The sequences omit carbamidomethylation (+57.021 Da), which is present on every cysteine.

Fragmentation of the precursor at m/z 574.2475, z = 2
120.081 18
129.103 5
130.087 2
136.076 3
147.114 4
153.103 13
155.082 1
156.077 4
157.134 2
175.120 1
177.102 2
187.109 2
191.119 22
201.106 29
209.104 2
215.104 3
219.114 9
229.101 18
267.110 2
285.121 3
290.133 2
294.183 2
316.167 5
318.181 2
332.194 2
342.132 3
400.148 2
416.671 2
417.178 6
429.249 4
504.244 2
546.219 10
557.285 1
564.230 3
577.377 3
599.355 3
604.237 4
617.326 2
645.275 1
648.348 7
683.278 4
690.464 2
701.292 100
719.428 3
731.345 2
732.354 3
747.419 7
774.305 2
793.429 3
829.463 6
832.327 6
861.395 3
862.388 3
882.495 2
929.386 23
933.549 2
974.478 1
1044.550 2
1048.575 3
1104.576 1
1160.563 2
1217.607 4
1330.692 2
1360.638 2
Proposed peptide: AFPMPGFDEH
Probability correct: 99%
Other contenders: none
Calculated mass: 1146.4804 Da
Mass error: +0.0 ppm
Intensity explained: 68%
Precursor neutral mass: 1146.480 Da
Matched peaks:
120.081 18 imm. F
129.103 5 n/a
130.087 2 n/a
136.076 3 n/a
147.114 4 n/a
153.103 13 n/a
155.082 1 PG internal
156.077 4 y1
157.134 2 n/a
175.120 1 n/a
177.102 2 n/a
187.109 2 n/a
191.119 22 a2
201.106 29 PM-CO internal
209.104 2 n/a
215.104 3 n/a
219.114 9 b2
229.101 18 PM internal
267.110 2 y2-H2O
285.121 3 y2
290.133 2 n/a
294.183 2 n/a
316.167 5 b3
318.181 2 n/a
332.194 2 n/a
342.132 3 n/a
400.148 2 y3
416.671 2 y7++
417.178 6 PGFD internal
429.249 4 n/a
504.244 2 n/a
546.219 10 PGFDE internal
557.285 1 n/a
564.230 3 n/a
577.377 3 n/a
599.355 3 n/a
604.237 4 y5
617.326 2 n/a
645.275 1 PMPGFD internal
648.348 7 n/a
683.278 4 y6-H2O
690.464 2 n/a
701.292 100 y6
719.428 3 n/a
731.345 2 n/a
732.354 3 n/a
747.419 7 n/a
774.305 2 n/a
793.429 3 n/a
829.463 6 n/a
832.327 6 y7
861.395 3 n/a
862.388 3 n/a
882.495 2 n/a
929.386 23 y8
933.549 2 n/a
974.478 1 n/a
1044.550 2 n/a
1048.575 3 n/a
1104.576 1 n/a
1160.563 2 n/a
1217.607 4 n/a
1330.692 2 n/a
1360.638 2 n/a

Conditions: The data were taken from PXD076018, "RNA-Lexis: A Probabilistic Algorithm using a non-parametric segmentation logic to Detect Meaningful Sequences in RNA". Material from Homo sapiens was analysed. Enzyme used for proteolysis: trypsin. Spectrometer: Orbitrap Exploris 480. These are deconvoluted peaks, so an ion of higher charge, the precursor included, can appear at its 1+ m/z.